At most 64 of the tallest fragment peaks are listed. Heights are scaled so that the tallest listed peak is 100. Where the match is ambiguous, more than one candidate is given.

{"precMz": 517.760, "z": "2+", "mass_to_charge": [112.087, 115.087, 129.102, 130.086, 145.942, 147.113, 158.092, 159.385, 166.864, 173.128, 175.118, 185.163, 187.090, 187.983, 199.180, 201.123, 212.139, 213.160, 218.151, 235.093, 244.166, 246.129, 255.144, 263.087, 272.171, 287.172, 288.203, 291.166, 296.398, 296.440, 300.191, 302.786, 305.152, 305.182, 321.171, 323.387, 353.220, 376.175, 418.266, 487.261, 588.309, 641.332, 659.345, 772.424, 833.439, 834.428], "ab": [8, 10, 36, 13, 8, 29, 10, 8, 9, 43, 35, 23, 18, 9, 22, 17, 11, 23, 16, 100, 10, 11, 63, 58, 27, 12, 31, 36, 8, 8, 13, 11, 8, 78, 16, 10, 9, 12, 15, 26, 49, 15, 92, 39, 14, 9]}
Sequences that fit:
* C(mmts)LIATGGTPR (confident)
Chemical formula: C42H75N13O13S2
Calculated mass: 1033.5049 Da
Cleavages seen: 6 of 9
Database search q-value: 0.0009
Protein match: Apoptosis-inducing factor 1, mitochondrial (AIFM1, O95831)
Measured neutral mass: 1033.505 Da
Fragment assignments:
235.093 → a(2)
659.345 → y(7)
255.144 → y(2)-NH3
263.087 → b(2)
588.309 → y(6)
772.424 → y(8)
175.118 → y(1)
272.171 → y(2)
487.261 → y(5)
321.171 → y(7)-H2O²⁺
641.332 → y(7)-H2O
376.175 → b(3)
158.092 → y(1)-NH3
112.087 → Imm-R-NH3

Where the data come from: The sample was sourced from Homo sapiens. S-Trap digestion with trypsin; pooled whole-cell or IP peptides fractionated by basic reversed-phase HPLC; nano-LC on C18 with Q Exactive HF-X, top-20 data-dependent acquisition for spectral libraries. Sample details: strain: HEK293T; material: whole-cell lysate; extract: none (whole-cell digest); pool: Control-PEROXO and HA-PEROXO cells combined, high pH fractionated. The protease used was trypsin. Which instrument? Q Exactive HF-X.